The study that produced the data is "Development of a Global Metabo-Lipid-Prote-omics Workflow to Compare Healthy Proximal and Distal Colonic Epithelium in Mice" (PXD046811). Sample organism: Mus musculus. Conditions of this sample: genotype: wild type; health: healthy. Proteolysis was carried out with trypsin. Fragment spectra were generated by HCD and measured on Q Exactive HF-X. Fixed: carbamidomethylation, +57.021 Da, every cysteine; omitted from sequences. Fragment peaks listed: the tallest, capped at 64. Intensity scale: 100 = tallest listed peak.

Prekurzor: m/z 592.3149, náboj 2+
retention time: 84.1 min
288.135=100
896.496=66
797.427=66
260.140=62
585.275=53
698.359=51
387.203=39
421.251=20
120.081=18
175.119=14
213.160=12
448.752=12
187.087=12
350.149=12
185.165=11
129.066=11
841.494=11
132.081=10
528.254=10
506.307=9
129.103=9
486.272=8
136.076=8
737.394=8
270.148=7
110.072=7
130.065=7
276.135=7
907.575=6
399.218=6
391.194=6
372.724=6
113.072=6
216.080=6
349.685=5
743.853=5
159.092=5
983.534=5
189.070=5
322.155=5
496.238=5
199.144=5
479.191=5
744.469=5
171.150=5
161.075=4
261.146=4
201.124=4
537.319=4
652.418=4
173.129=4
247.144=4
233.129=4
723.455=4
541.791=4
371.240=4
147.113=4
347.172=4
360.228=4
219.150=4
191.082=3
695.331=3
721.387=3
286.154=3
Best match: TWVVLGHSER
Match confidence: 0.99
Close rivals: n/a
Mods: none
Molecular formula: C53H82N16O15
Bonds covered: 8 of 9
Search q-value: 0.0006
Protein match: Triosephosphate isomerase (Tpi1, P17751)
Species: Mus musculus
Neutral mass: 1182.615 Da
What each peak is: 110.072: imm(H) | 159.092: imm(W) | 171.150: internal-VV-CO | 175.119: y1 | 185.165: internal-VL-CO | 199.144: internal-VV | 213.160: internal-VL | 260.140: a2 | 286.154: y2-H2O | 288.135: b2 | 349.685: y6(2+) | 387.203: b3 | 391.194: y3 | 399.218: y7(2+) | 448.752: y8(2+) | 486.272: b4 | 528.254: y4 | 541.791: y9(2+) | 585.275: y5 | 698.359: y6 | 797.427: y7 | 896.496: y8